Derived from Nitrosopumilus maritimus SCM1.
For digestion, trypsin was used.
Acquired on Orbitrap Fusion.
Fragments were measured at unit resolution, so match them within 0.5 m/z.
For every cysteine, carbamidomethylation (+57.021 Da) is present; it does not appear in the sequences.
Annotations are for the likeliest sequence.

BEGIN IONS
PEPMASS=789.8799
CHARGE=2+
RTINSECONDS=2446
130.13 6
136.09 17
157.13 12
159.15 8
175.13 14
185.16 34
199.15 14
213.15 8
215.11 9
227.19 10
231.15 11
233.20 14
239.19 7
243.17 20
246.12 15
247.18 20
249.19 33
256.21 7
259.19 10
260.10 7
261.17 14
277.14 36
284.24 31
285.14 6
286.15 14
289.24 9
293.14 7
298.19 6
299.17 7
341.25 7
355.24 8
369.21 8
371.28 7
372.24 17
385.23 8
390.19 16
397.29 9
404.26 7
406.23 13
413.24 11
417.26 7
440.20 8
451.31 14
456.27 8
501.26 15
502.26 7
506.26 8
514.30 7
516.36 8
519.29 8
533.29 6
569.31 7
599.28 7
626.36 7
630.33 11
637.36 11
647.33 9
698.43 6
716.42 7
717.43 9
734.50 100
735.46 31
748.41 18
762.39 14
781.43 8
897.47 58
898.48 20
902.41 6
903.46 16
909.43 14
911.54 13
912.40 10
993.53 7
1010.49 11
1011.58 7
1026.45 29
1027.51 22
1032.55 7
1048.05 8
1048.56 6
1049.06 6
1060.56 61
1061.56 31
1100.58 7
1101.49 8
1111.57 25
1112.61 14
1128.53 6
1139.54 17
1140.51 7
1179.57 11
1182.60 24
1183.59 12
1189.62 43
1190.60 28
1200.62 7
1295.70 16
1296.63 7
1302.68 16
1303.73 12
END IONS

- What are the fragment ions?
  y1 = 175.13, y3 = 451.31, y5 = 637.36, y6 = 734.50, y7 = 897.47, y8 = 1060.56, y9 = 1189.62, y10 = 1302.68, b2 = 277.14, b3 = 390.19, b4 = 519.29, b9 = 1128.53, y1-H2O = 157.13, y6-H2O = 716.42, y6-NH3 = 717.43, b2-H2O = 259.19, b3-H2O = 372.24, b4-H2O = 501.26, a2 = 249.19, a9 = 1100.58, Imm-Y = 136.09, y6 iso1 = 735.46, y7 iso1 = 898.48, y8 iso1 = 1061.56, y9 iso1 = 1190.60, y10 iso1 = 1303.73

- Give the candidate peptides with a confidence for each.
    EFLEYYPADYLR (99%)

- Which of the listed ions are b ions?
  b2, b3, b4 and b9.

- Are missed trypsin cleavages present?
  The peptide contains none.

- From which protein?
  Methionine--tRNA ligase (metG, A9A2E8), residues 341 to 352.